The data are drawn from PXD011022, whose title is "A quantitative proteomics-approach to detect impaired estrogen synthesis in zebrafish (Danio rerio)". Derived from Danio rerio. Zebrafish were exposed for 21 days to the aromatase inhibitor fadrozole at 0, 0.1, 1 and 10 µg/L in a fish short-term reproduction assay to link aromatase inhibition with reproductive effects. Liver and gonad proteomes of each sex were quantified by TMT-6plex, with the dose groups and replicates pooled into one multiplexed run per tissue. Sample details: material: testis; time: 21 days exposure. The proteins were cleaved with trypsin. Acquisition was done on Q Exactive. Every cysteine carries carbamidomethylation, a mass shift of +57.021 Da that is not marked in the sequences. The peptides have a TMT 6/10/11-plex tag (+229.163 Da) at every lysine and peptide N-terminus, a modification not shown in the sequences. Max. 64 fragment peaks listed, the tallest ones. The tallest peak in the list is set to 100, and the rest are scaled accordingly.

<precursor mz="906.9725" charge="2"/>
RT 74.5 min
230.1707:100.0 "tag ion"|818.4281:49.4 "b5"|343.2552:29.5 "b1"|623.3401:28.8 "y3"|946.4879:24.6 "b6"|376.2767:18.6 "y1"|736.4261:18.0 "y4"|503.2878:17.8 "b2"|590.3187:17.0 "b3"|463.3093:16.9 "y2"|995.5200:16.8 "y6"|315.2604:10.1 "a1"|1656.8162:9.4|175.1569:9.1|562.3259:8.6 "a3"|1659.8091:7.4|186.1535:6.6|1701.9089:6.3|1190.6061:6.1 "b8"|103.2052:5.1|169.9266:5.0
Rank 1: LCSIDQMLCSK, 0.99
PTMs: only the fixed ones
Theoretical neutral mass: 1811.9349 Da
Precursor mass error: -2.5 ppm
Matched intensity: 88%
Cleavages seen: 9 of 10
From protein: Cochlin isoform X1 (coch, A0AC58HMA5)
Position in protein: 355-365
Measured neutral mass: 1811.930 Da
Stretches of unproven order: I4-D5